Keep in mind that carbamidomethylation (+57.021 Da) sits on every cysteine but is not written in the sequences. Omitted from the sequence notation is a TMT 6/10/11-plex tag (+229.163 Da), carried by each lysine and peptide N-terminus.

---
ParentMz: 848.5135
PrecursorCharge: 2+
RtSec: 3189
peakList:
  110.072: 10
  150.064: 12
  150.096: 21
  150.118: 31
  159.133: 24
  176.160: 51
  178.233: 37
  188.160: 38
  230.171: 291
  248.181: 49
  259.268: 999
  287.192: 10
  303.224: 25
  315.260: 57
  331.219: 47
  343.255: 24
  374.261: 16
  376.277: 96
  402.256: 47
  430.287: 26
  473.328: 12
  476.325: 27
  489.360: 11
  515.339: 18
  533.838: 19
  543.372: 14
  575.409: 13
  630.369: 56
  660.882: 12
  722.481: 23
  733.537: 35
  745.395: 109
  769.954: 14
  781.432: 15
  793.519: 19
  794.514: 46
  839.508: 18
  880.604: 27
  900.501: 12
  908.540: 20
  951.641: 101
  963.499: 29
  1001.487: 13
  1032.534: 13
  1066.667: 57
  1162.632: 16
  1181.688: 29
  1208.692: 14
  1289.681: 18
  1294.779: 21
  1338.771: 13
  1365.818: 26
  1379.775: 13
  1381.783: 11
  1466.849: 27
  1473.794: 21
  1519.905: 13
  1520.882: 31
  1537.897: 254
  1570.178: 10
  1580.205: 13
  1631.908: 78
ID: TALDDAFKK 0.99
Calculated monoisotopic mass: 1695.0176 Da
Precursor error: -3.0 ppm
Intensity explained: 34%
Bond coverage: 8 of 8
Neutral mass: 1695.012 Da
Matched peaks: 230.171 [intact tag], 303.224 [a1], 331.219 [b1], 374.261 [a2], 376.277 [y1], 402.256 [b2], 476.325 [y4^2], 515.339 [b3], 533.838 [y5^2], 630.369 [b4], 660.882 [b8^2], 733.537 [y2], 745.395 [b5], 839.508 [precursor-18^2], 880.604 [y3], 951.641 [y4], 963.499 [b7], 1066.667 [y5], 1181.688 [y6], 1294.779 [y7], 1365.818 [y8]

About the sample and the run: Species: Bacillus subtilis PY79. Conditions of this sample: strain: PY79; material: mature spores; extract: high pH reversed-phase peptide fraction; fraction: 5. Proteins were proteolysed with trypsin. Recorded on Orbitrap Fusion.